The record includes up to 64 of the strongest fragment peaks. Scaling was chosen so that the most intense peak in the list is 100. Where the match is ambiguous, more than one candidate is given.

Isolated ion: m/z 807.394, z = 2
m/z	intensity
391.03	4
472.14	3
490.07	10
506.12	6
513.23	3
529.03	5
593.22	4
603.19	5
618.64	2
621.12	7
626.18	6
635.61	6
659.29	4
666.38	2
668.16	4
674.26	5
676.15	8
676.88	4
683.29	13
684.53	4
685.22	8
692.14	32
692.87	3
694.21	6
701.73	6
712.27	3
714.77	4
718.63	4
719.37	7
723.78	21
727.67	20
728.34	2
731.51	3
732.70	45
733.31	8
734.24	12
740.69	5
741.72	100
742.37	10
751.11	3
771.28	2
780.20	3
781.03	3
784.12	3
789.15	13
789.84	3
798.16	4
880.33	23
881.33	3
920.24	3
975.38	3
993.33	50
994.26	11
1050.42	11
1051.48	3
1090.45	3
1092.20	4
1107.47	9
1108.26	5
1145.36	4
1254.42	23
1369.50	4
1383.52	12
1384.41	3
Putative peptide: GPHVDSTGEIGGFEVL
Match probability: 0.99
Modified residues: none | Intensity explained: 66% | Bonds covered: 12 of 15 | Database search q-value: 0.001 | Precursor neutral mass: 1612.773 Da | Residues whose order the peaks leave open: G1-V4
Interpreted peaks: 741.72 -> b15²⁺, 993.33 -> b10, 732.70 -> b15-H2O²⁺, 692.14 -> b14²⁺, 880.33 -> b9, 1254.42 -> b13, 683.29 -> b14-H2O²⁺, 734.24 -> y7, 1383.52 -> b14, 1050.42 -> b11, 994.26 -> b10+i, 1107.47 -> b12, 733.31 -> b8-H2O, 676.15 -> b7-H2O, 621.12 -> y6, 506.12 -> b5, 694.21 -> b7, 603.19 -> y6-H2O, 391.03 -> b4, 593.22 -> b6, 1051.48 -> b11+i, 881.33 -> b9+i, 1090.45 -> y11-H2O, 975.38 -> b10-H2O, 751.11 -> b8, 1384.41 -> b14+i

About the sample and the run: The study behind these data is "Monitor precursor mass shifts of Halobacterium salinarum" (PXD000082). Organisms in this study: Halobacterium salinarum and Homo sapiens. The sample: strain: NRC-1; material: gas vesicle-depleted cell lysate; medium: complex Halobacterium medium with trace metals (CM+). The digest was prepared with trypsin. The spectra come from LTQ Orbitrap, and fragmentation was by CID. Low-resolution MS/MS; allow 0.5 m/z on fragment masses.